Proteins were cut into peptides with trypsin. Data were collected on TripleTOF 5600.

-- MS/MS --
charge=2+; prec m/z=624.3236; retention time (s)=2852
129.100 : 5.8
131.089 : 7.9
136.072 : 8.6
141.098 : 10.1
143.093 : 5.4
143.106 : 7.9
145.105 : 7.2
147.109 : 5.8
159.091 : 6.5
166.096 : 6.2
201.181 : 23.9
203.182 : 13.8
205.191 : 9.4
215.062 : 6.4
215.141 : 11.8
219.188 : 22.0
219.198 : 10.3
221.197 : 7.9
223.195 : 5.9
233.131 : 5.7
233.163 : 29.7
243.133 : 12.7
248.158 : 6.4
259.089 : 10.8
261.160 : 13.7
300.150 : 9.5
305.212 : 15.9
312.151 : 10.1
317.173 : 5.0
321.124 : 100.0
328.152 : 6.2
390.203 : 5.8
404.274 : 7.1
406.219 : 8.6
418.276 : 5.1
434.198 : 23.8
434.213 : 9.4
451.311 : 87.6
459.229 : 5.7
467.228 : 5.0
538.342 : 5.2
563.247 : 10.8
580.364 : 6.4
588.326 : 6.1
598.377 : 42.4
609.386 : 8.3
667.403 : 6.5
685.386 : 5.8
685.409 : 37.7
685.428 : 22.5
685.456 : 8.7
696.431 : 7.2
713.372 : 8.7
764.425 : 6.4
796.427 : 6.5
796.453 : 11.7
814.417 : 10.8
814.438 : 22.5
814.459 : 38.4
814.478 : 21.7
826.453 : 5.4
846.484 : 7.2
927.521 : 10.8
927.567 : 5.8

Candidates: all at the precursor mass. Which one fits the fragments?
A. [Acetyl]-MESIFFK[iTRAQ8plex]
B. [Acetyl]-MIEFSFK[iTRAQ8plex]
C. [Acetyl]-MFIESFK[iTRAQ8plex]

C
A count of matched b and y ions gives 2 for A, 4 for B and 7 for C.

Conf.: 0.99
Fragment annotation:
y1 451.311
y2 598.377
y3 685.428
y4 814.459
y5 927.521
b2 321.124
b3 434.213
b4 563.247
y3-H2O 667.403
y4-H2O 796.453
a3 406.219
whole tag 305.212